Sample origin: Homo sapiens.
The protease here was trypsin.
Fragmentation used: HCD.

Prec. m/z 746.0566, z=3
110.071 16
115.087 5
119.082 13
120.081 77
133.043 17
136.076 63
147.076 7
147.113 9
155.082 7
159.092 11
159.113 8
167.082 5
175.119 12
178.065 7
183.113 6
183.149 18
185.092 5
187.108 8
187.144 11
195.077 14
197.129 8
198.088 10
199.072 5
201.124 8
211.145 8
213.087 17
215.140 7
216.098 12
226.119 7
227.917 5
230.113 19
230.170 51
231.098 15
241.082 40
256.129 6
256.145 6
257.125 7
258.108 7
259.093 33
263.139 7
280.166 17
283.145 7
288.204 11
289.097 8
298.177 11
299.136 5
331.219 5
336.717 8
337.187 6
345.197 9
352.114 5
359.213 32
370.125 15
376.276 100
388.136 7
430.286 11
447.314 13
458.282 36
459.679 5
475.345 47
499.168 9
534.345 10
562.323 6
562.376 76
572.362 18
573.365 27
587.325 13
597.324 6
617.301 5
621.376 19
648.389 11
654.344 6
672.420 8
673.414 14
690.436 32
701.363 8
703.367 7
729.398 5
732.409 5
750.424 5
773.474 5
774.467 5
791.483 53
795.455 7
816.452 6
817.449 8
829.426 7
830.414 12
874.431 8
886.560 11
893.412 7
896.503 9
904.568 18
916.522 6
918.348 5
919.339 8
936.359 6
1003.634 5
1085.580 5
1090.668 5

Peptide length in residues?
A total of 18 residues.

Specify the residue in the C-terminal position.
K, lysine.

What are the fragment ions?
- 376.276: y1 +K[+229.1629]
- 475.345: y2 +V
- 562.376: y3 +S
- 690.436: y4 +Q
- 791.483: y5 +T
- 904.568: y6 +L
- 1003.634: y7 +V
- 1090.668: y8 +S
- 259.093: b2 +EE
- 388.136: b3 +E
- 936.359: b8
- 672.420: y4-H2O
- 673.414: y4-NH3
- 336.717: y4-H2O++
- 773.474: y5-H2O
- 886.560: y6-H2O
- 241.082: b2-H2O
- 370.125: b3-H2O
- 499.168: b4-H2O
- 918.348: b8-H2O
- 919.339: b8-NH3
- 231.098: a2
- 155.082: internal GP
- 159.113: internal SV-CO
- 183.113: internal LS-H2O
- 183.149: internal PL-CO
- 187.108: internal SV
- 187.144: internal LT-CO
- 197.129: internal LT-H2O
- 198.088: internal NT-H2O
- 201.124: internal LS
- 211.145: internal PL
- 215.140: internal LT
- 216.098: internal NT
- 230.113: internal TQ
- 256.129: internal TGP
- 280.166: internal PLS-H2O
- 298.177: internal PLS
- 120.081: immonium F
- 230.170: whole tag

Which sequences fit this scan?
EEEEFNTGPLSVLTQSVK[+229.1629]
Chance of being right: 0.99
Could also be: n/a

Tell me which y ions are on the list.
y1, y2, y3, y4, y5, y6, y7 and y8.

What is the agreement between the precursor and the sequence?
The theoretical value, m/z 746.0564, yields a relative error of +0.3 ppm.